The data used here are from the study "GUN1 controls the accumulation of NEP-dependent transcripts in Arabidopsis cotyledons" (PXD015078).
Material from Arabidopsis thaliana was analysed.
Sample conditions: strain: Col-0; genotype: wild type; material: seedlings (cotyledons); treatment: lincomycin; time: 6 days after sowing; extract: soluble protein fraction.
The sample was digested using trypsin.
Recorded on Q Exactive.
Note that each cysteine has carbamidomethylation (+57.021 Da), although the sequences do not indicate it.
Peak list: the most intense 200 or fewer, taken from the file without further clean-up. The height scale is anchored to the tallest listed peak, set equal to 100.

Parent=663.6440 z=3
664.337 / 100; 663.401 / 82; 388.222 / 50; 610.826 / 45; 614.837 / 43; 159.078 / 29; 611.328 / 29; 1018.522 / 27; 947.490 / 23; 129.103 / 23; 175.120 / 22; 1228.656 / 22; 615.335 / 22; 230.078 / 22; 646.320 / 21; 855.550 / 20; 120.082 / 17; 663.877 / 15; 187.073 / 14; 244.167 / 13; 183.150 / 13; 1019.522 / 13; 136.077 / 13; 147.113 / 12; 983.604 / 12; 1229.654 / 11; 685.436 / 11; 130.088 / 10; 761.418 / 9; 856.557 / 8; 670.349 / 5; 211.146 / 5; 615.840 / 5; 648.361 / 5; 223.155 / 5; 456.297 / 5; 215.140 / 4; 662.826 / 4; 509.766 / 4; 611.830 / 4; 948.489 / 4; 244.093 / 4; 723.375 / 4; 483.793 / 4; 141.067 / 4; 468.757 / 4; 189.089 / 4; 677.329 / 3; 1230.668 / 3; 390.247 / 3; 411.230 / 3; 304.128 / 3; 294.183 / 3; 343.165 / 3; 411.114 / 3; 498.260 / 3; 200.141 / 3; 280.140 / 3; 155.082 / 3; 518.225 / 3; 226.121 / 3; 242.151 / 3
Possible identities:
  DADNESEPLAGEEEISKR [90%]
Molecular formula: C80H129N23O36 | Calculated mass: 1987.8971 Da | Precursor error: +6.6 ppm | Matched intensity: 30% | Cleavages seen: 7 of 17 | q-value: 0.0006 | Neutral mass: 1987.910 Da
Marked peaks: 159.078 = a2, 175.120 = y1, 187.073 = b2, 242.151 = internal LAG, 390.247 = y3, 509.766 = y9^2, 614.837 = y11^2, 615.335 = y11^2 iso1, 615.840 = y11^2 iso2, 670.349 = y12-H2O^2, 761.418 = y6, 947.490 = y8, 948.489 = y8 iso1, 1018.522 = y9, 1019.522 = y9 iso1, 1228.656 = y11, 1229.654 = y11 iso1, 1230.668 = y11 iso2